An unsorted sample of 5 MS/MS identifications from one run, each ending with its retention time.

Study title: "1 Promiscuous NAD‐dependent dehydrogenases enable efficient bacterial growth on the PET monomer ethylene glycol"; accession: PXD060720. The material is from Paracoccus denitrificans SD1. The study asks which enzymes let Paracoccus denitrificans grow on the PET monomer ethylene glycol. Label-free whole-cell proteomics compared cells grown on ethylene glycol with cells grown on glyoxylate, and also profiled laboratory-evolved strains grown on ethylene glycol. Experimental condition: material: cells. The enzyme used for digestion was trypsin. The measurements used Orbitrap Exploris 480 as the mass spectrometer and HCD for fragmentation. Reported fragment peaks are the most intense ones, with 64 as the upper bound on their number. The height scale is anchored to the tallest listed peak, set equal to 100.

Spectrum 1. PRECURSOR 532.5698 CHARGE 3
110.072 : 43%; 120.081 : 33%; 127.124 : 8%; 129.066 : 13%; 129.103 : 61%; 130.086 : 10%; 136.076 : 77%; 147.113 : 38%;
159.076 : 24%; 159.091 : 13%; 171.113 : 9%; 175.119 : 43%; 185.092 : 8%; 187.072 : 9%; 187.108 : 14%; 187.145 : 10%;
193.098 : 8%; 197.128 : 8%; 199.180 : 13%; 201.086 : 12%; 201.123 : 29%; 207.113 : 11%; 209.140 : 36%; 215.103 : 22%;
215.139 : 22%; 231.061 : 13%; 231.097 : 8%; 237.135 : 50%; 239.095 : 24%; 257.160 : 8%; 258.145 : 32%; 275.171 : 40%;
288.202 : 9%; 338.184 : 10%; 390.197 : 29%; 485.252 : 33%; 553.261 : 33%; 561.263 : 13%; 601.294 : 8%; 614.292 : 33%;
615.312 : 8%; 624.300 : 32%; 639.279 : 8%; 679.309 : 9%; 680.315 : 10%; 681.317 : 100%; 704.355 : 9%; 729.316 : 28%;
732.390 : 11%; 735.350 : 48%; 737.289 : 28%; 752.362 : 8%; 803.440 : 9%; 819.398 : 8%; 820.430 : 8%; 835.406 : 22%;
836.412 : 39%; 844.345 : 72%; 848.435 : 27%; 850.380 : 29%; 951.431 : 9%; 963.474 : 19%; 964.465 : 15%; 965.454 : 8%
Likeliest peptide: HVTFEDDAGAYDQK, probability 0.99
Peak labels: 147.113 y1; 275.171 y2; 390.197 y3; 553.261 y4; 624.300 y5; 681.317 y6; 752.362 y7; 237.135 b2; 338.184 b3; 485.252 b4; 614.292 b5; 729.316 b6; 844.345 b7; 129.103 y1-H2O; 130.086 y1-NH3; 257.160 y2-H2O; 258.145 y2-NH3; 209.140 a2; 129.066 AG internal; 159.076 DA-CO internal; 187.072 DA internal; 201.123 VT internal; 231.061 DD internal; 110.072 imm(H); 120.081 imm(F); 136.076 imm(Y)
RT (min): 28.3

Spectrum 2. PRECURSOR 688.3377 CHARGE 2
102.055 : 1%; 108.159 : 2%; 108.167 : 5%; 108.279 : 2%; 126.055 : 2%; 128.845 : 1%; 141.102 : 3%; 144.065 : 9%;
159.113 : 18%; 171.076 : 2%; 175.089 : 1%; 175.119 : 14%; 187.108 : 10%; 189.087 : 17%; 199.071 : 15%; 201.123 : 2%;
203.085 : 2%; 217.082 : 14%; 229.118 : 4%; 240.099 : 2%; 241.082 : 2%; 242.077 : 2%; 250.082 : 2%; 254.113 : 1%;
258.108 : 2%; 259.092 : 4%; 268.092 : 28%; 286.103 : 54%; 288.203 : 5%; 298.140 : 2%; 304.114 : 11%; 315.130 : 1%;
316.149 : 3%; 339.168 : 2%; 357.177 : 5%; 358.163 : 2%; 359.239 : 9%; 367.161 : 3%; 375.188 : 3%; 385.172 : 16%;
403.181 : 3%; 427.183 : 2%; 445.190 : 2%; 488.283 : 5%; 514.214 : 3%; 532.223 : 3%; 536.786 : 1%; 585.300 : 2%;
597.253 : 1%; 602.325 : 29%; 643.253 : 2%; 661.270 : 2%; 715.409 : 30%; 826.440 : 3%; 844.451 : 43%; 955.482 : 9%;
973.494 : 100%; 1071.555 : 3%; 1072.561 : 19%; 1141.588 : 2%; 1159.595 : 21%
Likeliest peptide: DTSVEEINEAIR, probability 0.99
Peak labels: 175.119 y1; 288.203 y2; 359.239 y3; 488.283 y4; 602.325 y5; 715.409 y6; 844.451 y7; 973.494 y8; 1072.561 y9; 536.786 y9++; 1159.595 y10; 217.082 b2; 304.114 b3; 403.181 b4; 532.223 b5; 661.270 b6; 585.300 y5-NH3; 826.440 y7-H2O; 955.482 y8-H2O; 1141.588 y10-H2O; 199.071 b2-H2O; 286.103 b3-H2O; 385.172 b4-H2O; 514.214 b5-H2O; 643.253 b6-H2O; 189.087 a2; 375.188 a4; 159.113 SV-CO internal; 187.108 SV internal; 201.123 VE-CO internal; 229.118 VE internal; 241.082 EE-H2O internal; 259.092 EE internal; 298.140 SVE-H2O internal; 315.130 NEA internal; 316.149 SVE internal; 339.168 EIN-H2O internal; 357.177 EIN internal; 358.163 VEE internal; 445.190 SVEE internal; 102.055 imm(E)
RT (min): 46.8

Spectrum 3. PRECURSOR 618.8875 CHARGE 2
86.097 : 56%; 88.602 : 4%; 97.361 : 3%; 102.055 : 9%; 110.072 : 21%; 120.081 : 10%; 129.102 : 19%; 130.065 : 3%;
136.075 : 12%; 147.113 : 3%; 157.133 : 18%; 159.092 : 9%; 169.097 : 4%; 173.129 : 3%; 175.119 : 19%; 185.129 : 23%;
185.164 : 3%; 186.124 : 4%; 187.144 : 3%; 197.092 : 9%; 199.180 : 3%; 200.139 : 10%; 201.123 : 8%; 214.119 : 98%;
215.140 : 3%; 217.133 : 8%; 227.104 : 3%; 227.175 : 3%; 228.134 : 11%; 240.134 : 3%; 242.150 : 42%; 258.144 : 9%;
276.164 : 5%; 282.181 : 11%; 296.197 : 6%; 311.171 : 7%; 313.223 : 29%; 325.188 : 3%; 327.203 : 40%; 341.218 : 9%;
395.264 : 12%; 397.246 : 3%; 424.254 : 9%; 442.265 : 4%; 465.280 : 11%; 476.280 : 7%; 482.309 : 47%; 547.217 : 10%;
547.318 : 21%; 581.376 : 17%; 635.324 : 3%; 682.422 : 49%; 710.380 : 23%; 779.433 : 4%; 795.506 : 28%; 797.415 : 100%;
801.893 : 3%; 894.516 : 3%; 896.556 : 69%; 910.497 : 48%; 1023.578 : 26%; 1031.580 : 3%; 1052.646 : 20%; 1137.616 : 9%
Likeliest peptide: LAGVTITVPPLR, probability 0.99
Peak labels: 175.119 y1; 482.309 y4; 581.376 y5; 682.422 y6; 795.506 y7; 896.556 y8; 1052.646 y10; 185.129 b2; 242.150 b3; 341.218 b4; 442.265 b5; 465.280 y4-NH3; 424.254 b5-H2O; 157.133 a2; 313.223 a4; 228.134 AGV internal; 240.134 GVT-H2O internal; 258.144 GVT internal; 86.097 imm(L/I)
RT (min): 74.1

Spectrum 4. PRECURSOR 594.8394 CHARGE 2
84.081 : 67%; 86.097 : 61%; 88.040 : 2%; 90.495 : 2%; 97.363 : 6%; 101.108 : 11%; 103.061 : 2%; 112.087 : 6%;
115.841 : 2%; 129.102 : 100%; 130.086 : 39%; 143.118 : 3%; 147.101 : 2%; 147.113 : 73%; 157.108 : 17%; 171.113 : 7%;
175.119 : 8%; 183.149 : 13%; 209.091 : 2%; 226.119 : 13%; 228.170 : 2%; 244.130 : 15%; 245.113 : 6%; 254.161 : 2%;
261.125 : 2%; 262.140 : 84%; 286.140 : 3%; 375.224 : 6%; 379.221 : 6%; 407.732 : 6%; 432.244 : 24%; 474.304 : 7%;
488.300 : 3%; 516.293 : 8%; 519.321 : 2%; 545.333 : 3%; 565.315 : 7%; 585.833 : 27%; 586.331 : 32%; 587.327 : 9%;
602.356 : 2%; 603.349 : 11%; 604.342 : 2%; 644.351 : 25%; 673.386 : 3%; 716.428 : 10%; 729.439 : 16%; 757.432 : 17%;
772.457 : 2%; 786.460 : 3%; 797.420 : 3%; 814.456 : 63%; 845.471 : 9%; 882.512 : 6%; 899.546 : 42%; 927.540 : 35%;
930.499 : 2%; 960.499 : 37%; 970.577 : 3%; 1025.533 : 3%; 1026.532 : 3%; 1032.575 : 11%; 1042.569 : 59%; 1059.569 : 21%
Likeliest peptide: RPYVAGLGLDK, probability 0.99
Peak labels: 147.113 y1; 262.140 y2; 375.224 y3; 432.244 y4; 545.333 y5; 602.356 y6; 673.386 y7; 772.457 y8; 1032.575 y10; 254.161 b2; 516.293 b4; 587.327 b5; 644.351 b6; 757.432 b7; 379.221 b7++; 814.456 b8; 407.732 b8++; 927.540 b9; 1042.569 b10; 129.102 y1-H2O; 130.086 y1-NH3; 244.130 y2-H2O; 245.113 y2-NH3; 1025.533 b10-NH3; 488.300 a4; 729.439 a7; 786.460 a8; 899.546 a9; 585.833 precursor-H2O++; 586.331 precursor-NH3++; 143.118 VA-CO internal; 171.113 VA internal; 261.125 PY internal; 286.140 GLD internal; 84.081 imm(K-NH3); 86.097 imm(L/I); 88.040 imm(D); 101.108 imm(K); 112.087 imm(R-NH3); 1026.532 b10-NH3 isotope
RT (min): 39.0

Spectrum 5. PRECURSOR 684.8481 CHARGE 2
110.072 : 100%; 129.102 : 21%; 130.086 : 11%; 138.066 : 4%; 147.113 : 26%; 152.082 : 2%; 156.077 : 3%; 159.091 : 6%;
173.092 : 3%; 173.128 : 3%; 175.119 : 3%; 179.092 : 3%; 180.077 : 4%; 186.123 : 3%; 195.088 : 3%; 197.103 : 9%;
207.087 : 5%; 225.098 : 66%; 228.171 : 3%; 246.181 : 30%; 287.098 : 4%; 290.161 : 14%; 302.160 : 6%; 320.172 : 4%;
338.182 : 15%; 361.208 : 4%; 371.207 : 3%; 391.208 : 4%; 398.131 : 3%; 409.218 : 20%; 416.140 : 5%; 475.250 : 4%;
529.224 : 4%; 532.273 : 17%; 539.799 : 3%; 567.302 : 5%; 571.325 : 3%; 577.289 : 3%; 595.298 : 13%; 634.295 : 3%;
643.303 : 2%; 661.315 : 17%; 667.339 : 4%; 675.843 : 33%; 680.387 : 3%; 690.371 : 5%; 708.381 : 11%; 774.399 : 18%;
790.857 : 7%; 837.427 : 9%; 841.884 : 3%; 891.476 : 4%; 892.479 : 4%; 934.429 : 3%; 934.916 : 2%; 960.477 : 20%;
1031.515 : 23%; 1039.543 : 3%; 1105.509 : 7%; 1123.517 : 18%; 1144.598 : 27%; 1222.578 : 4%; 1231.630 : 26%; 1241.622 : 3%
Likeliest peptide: HSLAWIEGNDVK, probability 0.99
Peak labels: 147.113 y1; 246.181 y2; 361.208 y3; 475.250 y4; 532.273 y5; 661.315 y6; 774.399 y7; 960.477 y8; 1031.515 y9; 1144.598 y10; 1231.630 y11; 225.098 b2; 338.182 b3; 409.218 b4; 595.298 b5; 708.381 b6; 837.427 b7; 1123.517 b10; 1222.578 b11; 129.102 y1-H2O; 130.086 y1-NH3; 228.171 y2-H2O; 643.303 y6-H2O; 207.087 b2-H2O; 320.172 b3-H2O; 391.208 b4-H2O; 577.289 b5-H2O; 690.371 b6-H2O; 1105.509 b10-H2O; 197.103 a2; 567.302 a5; 680.387 a6; 675.843 precursor-H2O++; 287.098 GND internal; 371.207 LAW internal; 416.140 EGND internal; 110.072 imm(H); 159.091 imm(W)
RT (min): 44.1